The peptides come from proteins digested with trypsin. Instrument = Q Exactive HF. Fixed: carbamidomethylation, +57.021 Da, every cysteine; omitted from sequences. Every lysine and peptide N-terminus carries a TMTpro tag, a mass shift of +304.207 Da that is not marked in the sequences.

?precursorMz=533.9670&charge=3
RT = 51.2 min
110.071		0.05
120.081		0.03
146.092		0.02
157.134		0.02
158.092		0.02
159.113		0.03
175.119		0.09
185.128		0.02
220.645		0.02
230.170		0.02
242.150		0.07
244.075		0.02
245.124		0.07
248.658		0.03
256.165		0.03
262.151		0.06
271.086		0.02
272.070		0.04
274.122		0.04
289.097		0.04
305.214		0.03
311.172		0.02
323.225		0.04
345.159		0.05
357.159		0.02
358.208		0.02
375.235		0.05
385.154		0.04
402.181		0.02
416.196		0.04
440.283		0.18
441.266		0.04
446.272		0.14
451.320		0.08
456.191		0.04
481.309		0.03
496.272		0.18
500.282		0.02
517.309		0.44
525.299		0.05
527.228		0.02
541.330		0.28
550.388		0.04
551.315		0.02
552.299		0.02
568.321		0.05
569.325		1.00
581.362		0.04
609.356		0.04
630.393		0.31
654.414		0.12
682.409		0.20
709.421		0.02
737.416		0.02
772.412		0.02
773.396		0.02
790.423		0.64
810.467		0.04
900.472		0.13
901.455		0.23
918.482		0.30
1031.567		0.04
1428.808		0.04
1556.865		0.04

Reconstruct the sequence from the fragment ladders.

The precursor ion at m/z 533.9670 carries charge 3+, so its neutral mass is 1598.879 Da.

y series, C-terminal residue first, counted from water plus a proton (19.018):
y1 175.119: +156.101 = R
y2 262.151: +87.032 = S
y3 375.235: +113.084 = L/I
y4 446.272: +71.037 = A
y5 517.309: +71.037 = A
y6 630.393: +113.084 = L/I
y7 790.423: +160.030 = C(+57.02)
y8 918.482: +128.059 = Q
y9 1031.567: +113.085 = L/I
Remainder from the last y ion to MH+: 568.32 = a gap that fits T + Y, after taking off the terminal +304.21 (order open)

Start at 1.007 (a proton) and follow the b series from the N-terminus:
b2 569.325: +568.318 = a gap that fits T + Y, after taking off the terminal +304.21 (order open)
b3 682.409: +113.084 = L/I
b4 810.467: +128.058 = Q

These steps get as far as [568.318]LQCLAALSR, leaving the gaps open. L = Leu or Ile.

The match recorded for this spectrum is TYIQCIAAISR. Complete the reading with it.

The gap of 568.318 is (tmtpro)-TY, calculated 568.318.
Peptide mass: 1598.878 Da (calculated).

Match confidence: confident
Interpreted peaks: IA-CO internal = 157.134, y1-NH3+ = 158.092, y1+ = 175.119, IA internal = 185.128, IQ internal = 242.150, y2-NH3+ = 245.124, IAA internal = 256.165, y2+ = 262.151, CI internal = 274.122, QC internal = 289.097, whole tag = 305.214, CIA internal = 345.159, y3-NH3+ = 358.208, y3+ = 375.235, IQC internal = 402.181, CIAA internal = 416.196, y4+ = 446.272, y5-NH3+ = 500.282, y5+ = 517.309, a2+ = 541.330, b2-H2O+ = 551.315, b2+ = 569.325, y6+ = 630.393, a3+ = 654.414, b3+ = 682.409, y7-H2O+ = 772.412, y7-NH3+ = 773.396, y7+ = 790.423, b4+ = 810.467, y8-H2O+ = 900.472, y8-NH3+ = 901.455, y8+ = 918.482, y9+ = 1031.567